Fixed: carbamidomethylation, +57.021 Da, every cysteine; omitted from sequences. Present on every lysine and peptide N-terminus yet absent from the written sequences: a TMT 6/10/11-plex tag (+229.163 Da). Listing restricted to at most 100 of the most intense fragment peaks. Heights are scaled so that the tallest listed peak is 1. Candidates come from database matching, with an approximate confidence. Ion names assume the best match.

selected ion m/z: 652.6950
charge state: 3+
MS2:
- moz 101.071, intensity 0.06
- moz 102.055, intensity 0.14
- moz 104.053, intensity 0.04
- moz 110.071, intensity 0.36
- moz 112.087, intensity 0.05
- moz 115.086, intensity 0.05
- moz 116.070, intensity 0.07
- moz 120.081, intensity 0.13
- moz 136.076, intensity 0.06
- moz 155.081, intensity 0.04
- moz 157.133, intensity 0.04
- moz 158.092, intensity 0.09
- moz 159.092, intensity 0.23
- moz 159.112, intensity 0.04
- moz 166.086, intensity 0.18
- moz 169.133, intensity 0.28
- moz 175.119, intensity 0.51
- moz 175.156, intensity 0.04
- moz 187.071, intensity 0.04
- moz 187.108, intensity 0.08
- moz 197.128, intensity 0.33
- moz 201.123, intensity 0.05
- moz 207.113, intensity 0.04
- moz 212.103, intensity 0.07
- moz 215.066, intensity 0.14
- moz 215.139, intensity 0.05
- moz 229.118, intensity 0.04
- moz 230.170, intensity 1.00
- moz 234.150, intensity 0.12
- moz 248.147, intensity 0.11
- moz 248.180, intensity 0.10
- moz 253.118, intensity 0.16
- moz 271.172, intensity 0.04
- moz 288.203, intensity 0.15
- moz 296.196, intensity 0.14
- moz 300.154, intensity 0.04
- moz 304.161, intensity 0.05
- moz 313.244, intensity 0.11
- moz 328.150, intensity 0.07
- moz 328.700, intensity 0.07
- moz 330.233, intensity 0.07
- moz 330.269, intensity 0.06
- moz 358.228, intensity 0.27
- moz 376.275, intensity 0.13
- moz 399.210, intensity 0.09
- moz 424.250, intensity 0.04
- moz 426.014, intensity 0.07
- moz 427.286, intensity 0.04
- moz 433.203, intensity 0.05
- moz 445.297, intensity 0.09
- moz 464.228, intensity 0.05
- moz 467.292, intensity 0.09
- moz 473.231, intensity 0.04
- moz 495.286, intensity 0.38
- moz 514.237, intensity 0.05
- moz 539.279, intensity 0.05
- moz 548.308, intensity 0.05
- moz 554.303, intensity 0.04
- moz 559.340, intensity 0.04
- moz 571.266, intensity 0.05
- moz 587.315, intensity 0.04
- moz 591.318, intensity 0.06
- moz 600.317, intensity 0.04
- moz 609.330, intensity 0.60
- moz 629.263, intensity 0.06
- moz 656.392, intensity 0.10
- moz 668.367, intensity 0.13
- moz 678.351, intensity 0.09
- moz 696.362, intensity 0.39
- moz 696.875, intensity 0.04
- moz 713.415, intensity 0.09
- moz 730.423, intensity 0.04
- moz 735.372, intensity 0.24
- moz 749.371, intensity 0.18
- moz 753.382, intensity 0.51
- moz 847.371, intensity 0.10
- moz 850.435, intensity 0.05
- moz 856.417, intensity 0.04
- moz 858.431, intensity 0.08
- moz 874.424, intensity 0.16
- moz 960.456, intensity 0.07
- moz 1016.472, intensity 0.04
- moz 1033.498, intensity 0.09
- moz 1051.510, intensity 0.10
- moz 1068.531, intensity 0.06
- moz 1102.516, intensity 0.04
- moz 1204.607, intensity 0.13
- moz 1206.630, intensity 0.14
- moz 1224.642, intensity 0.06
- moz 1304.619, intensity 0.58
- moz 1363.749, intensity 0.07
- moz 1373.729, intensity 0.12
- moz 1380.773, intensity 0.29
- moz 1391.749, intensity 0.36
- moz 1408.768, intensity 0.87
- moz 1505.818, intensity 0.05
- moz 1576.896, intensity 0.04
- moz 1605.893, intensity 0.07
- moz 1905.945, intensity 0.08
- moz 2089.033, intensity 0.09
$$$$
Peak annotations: 230.170 intact tag, 1408.768 b9, 609.330 b3, 753.382 b5, 696.362 b4, 495.286 b2, 1391.749 b9-NH3, 110.071 imm. H, 1380.773 a9, 358.228 b1, 735.372 b5-H2O, 166.086 y1, 253.118 y2, 296.196 int PVV, 120.081 imm. F, 668.367 a4, 248.147 b2²⁺, 1051.510 b8, 656.392 int PNSK, 1033.498 b8-H2O, 678.351 b4-H2O, 467.292 a2, 330.233 a1, 101.071 imm. Q, 591.318 b3-H2O, 548.308 y5, 1505.818 b10, 850.435 b6, 559.340 int NSK
Candidate: QHNSGPNSKPVVSF (confidence 99%)
Elemental formula: C81[13C]8H140N22[15N]2O25; Monoisotopic mass: 1955.0631 Da; Error: +0.1 ppm; Cleavages seen: 11 of 13; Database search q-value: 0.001; Protein match: Succinate--CoA ligase [ADP/GDP-forming] subunit alpha, mitochondrial (SUCLG1, P53597); Protein's organism: Homo sapiens; Observed mass: 1955.063 Da; Order not fixed by the main ion series: N7-S8

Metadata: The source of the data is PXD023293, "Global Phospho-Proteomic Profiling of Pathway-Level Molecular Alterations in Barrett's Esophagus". The sample was taken from Homo sapiens. Sample details: material: esophageal biopsy; multiplexed: Barrett's esophagus, paired adjacent normal and non-Barrett's control biopsies. The proteins were cleaved with trypsin. Acquisition instrument: Q Exactive HF-X. Fragment m/z values are singly charged equivalents where a charge could be assigned, and as recorded otherwise.